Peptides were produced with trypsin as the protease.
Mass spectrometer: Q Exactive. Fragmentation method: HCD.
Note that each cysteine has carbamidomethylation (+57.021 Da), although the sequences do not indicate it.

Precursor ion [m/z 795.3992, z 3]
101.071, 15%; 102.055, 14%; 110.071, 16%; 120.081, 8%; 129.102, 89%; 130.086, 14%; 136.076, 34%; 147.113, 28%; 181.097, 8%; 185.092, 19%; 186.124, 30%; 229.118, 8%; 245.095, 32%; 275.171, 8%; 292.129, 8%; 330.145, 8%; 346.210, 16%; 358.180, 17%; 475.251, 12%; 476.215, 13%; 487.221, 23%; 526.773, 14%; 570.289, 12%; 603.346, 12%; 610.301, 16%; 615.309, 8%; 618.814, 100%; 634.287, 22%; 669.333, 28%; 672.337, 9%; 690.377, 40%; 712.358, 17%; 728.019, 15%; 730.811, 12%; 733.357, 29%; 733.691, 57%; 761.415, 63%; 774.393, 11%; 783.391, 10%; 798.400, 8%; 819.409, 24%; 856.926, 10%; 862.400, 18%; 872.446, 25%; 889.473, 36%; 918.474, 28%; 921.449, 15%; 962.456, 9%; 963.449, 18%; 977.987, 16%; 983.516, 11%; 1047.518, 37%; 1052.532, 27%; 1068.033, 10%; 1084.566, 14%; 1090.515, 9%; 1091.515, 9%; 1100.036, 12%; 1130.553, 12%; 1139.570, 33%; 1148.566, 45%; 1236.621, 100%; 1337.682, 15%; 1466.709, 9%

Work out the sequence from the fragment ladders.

With m/z 795.3992 and charge 3+, the precursor has a neutral mass of 2383.176 Da.

From the C-terminus, the y series, with water plus one proton (19.018) as its origin:
y1 147.113: +128.095 = K
y2 275.171: +128.058 = Q
y3 346.210: +71.039 = A
y4 475.251: +129.041 = E
y5 603.346: +128.095 = K
y6 690.377: +87.031 = S
y7 761.415: +71.038 = A
y8 889.473: +128.058 = Q
y9 1052.532: +163.059 = Y
y10 1139.570: +87.038 = S
y11 1236.621: +97.051 = P
y13 1466.709: +230.088 = tentatively E + T, order unknown
What is left from the last y ion to MH+: 917.47 = unidentified residues

Take a proton (1.007) as the start and read the b series from the N-terminus:
b2 186.124: +185.117 = tentatively G + K, order unknown
b? 672.337: +486.213 = unidentified residues
b? 819.409: +147.072 = F
b? 918.474: +99.065 = V
b? 1047.518: +129.044 = E
b? 1148.566: +101.048 = T

Reading, N- to C-terminus: (185.117 Da)(486.213 Da)FVETPSYQASKEAQK (unresolved stretches are given as masses).

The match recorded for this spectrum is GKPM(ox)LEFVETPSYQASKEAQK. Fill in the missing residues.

GK accounts for the 185.117 gap (calc. 185.116).
PM(ox)LE accounts for the 486.213 gap (calc. 486.215).
Peptide mass: 2383.173 Da (calculated).

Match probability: 99%
Interpreted peaks: 147.113 (y1), 275.171 (y2), 346.210 (y3), 475.251 (y4), 603.346 (y5), 690.377 (y6), 761.415 (y7), 889.473 (y8), 1052.532 (y9), 526.773 (y9(2+)), 1139.570 (y10), 570.289 (y10(2+)), 1236.621 (y11), 618.814 (y11(2+)), 669.333 (y12(2+)), 1466.709 (y13), 783.391 (y14(2+)), 856.926 (y15(2+)), 921.449 (y16(2+)), 977.987 (y17(2+)), 1100.036 (y19(2+)), 733.691 (y19(3+)), 186.124 (b2), 672.337 (b6), 819.409 (b7), 918.474 (b8), 1047.518 (b9), 1148.566 (b10), 129.102 (y1-H2O), 130.086 (y1-NH3), 872.446 (y8-NH3), 610.301 (y11-NH3(2+)), 774.393 (y14-H2O(2+)), 1068.033 (y19-CH4SO(2+)), 1091.515 (y19-NH3(2+)), 983.516 (b9-CH4SO), 1084.566 (b10-CH4SO), 1130.553 (b10-H2O), 185.092 (internal PS), 229.118 (internal VE), 245.095 (internal PM(ox)), 292.129 (internal YQ), 358.180 (internal PM(ox)L), 476.215 (internal PSYQ), 487.221 (internal PM(ox)LE), 634.287 (internal PM(ox)LEF), 733.357 (internal PM(ox)LEFV), 101.071 (immonium Q), 102.055 (immonium E), 120.081 (immonium F), 136.076 (immonium Y)